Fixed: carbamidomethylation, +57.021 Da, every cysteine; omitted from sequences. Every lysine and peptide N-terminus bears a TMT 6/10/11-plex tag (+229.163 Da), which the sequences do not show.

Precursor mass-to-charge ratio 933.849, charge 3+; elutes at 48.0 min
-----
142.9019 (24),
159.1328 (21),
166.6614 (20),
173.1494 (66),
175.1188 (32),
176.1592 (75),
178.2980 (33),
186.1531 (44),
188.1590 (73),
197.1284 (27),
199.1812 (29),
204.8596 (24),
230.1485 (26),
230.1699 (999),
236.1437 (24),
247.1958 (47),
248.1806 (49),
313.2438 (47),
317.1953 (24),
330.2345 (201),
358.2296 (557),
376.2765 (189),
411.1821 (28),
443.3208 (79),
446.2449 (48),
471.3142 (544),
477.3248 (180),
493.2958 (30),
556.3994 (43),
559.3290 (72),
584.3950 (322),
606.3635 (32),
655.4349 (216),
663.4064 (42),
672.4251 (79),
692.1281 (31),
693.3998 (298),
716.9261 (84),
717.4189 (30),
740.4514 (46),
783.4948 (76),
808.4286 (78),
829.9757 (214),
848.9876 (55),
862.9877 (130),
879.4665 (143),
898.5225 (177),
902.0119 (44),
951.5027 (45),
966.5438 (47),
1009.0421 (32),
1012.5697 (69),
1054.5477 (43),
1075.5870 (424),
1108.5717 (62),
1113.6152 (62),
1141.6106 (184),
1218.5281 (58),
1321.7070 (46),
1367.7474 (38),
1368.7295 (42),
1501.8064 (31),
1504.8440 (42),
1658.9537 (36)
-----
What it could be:
1) QLIAQDNEPEKPVADSETK (near certain, 99%)
PTMs: only the fixed ones
Elemental formula: C113[13C]12H206N27[15N]3O41
Calculated monoisotopic mass: 2798.5270 Da
Bonds covered: 16 of 18
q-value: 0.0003
Protein's organism: Mus musculus
Precursor neutral mass: 2798.525 Da
Specificity: one end was not made by the enzyme
Identified fragments:
ion	m/z
PV internal	197.13
whole tag	230.17
a1	330.23
b1	358.23
y1	376.28
a2	443.32
b2	471.31
y2	477.32
a3	556.40
b3	584.40
y3	606.36
b4	655.43
y4	693.40
y9++	716.93
b5	783.49
y5	808.43
y11++	829.98
b11++	862.99
y6	879.47
b6	898.52
y14++	1009.04
b7	1012.57
y8	1075.59
y16++	1108.57
a8	1113.62
b8	1141.61
y11	1658.95

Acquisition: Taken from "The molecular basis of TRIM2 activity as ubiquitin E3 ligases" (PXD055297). The study's record names Homo sapiens and Mus musculus. Sample details: method: TMT isobaric labelling, high pH reversed-phase fractionation, nanoLC-MS/MS DDA; fraction: fraction 10. The protease here was trypsin. Ions fragmented via HCD.